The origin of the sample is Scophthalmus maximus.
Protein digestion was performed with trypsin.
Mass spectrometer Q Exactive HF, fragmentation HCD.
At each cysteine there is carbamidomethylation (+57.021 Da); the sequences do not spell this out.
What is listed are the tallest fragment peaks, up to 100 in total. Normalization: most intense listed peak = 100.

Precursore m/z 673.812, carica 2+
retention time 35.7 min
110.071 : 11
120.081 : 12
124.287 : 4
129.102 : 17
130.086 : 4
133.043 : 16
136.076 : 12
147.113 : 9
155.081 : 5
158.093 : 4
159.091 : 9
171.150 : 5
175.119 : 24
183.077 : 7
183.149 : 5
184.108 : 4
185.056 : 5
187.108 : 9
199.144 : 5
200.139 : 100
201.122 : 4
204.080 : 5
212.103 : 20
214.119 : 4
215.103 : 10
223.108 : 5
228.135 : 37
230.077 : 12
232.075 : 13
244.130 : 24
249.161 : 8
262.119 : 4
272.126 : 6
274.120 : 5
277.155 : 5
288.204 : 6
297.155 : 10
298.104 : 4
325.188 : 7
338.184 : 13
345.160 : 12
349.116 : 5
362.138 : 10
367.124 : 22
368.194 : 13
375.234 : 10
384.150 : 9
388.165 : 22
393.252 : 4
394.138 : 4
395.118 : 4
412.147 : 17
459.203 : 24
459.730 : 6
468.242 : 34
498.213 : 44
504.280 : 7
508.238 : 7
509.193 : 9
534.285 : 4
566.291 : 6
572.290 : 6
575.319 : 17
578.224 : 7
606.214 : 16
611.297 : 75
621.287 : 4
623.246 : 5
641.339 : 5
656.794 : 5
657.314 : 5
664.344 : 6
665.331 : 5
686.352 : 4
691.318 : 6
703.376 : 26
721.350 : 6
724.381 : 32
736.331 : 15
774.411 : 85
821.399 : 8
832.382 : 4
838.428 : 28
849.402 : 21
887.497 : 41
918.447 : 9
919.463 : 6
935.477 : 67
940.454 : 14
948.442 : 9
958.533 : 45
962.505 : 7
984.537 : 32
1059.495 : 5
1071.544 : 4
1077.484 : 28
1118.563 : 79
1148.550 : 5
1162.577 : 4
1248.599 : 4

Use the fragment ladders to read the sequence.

At charge 2+, a precursor m/z of 673.812 gives a neutral mass of 1345.609 Da.

The y ions, taken from the C-terminus, build up from water plus a proton (19.018):
y1 175.119: +156.101 = R
y2 338.184: +163.065 = Y
y3 498.213: +160.029 = C(+57.02)
y4 611.297: +113.084 = L/I
y5 724.381: +113.084 = L/I
y6 838.428: +114.047 = N
y7 935.477: +97.049 = P
Gap between the last y ion and the whole peptide (MH+): 411.14 = residues not identified by this step

b series, read from the N-terminus, starting from a proton (1.007):
b(n) 183.077: +182.070 = residues not identified by this step
b(n) 298.104: +115.027 = D
b(n) 412.147: +114.043 = N
b(n) 509.193: +97.046 = P
b(n) 623.246: +114.053 = N
b(n) 736.331: +113.085 = L/I
b(n) 849.402: +113.071 = L/I
Final b -> MH+ less water: 479.20 = residues not identified by this step

Result: <182.070>DNPNLLCYR, incomplete where a mass is shown. L = Leu or Ile.

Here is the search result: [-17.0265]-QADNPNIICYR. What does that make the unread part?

182.070: [-17.0265]-QA, 182.069 by calculation
The whole peptide comes to 1345.608 Da, against 1345.609 measured.

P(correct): 99%
Fragment assignments:
133.043	imm. C(cam)
136.076	imm. Y
155.081	a2
158.093	y1-NH3
175.119	y1
183.077	b2
298.104	b3
325.188	internal PNI
338.184	y2
384.150	a4
394.138	b4-H2O
395.118	b4-NH3
412.147	b4
459.730	y7-NH3++
468.242	y7++
498.213	y3
509.193	b5
606.214	b6-NH3
611.297	y4
623.246	b6
724.381	y5
736.331	b7
821.399	y6-NH3
832.382	b8-NH3
838.428	y6
849.402	b8
918.447	y7-NH3
935.477	y7